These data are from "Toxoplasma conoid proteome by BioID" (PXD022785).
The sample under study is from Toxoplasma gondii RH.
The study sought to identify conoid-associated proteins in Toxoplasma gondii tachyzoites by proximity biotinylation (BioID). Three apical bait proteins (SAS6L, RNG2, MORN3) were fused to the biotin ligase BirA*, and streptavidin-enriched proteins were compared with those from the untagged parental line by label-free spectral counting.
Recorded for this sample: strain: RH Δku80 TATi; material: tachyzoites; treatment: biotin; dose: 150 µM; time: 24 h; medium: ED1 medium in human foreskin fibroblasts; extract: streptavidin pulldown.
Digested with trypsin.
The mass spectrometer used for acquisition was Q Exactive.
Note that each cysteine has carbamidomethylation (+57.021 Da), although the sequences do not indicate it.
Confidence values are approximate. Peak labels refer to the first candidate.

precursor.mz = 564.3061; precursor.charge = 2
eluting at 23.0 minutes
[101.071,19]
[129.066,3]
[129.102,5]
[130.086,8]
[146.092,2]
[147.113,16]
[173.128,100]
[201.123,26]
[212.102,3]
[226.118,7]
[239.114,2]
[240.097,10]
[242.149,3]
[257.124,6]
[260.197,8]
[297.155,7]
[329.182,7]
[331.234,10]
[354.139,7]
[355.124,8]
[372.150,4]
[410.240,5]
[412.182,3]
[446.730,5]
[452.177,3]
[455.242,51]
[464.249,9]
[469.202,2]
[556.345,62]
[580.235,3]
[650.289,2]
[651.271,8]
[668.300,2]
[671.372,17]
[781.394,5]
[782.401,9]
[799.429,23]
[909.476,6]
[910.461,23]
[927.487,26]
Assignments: y1 = 147.113, y2 = 260.197, y3 = 331.234, y5 = 556.345, y6 = 671.372, y7 = 799.429, y8 = 927.487, y8²⁺ = 464.249, b2 = 201.123, b3 = 329.182, y1-H2O = 129.102, y1-NH3 = 130.086, y7-NH3 = 782.401, y8-H2O = 909.476, y8-NH3 = 910.461, y8-H2O²⁺ = 455.242, a2 = 173.128, int PQ = 226.118, int IQ = 242.149, int QQ = 257.124, int PQA = 297.155, int QQD = 372.150, int PQAI = 410.240, int DPQA = 412.182, int QQDP = 469.202, imm. Q = 101.071
Peptide: SIQQDPQAIK (almost certain)
Precursor mass error: -0.5 ppm | Share of listed intensity explained: 88% | Bond coverage: 7 of 9 | Taxon: Toxoplasma gondii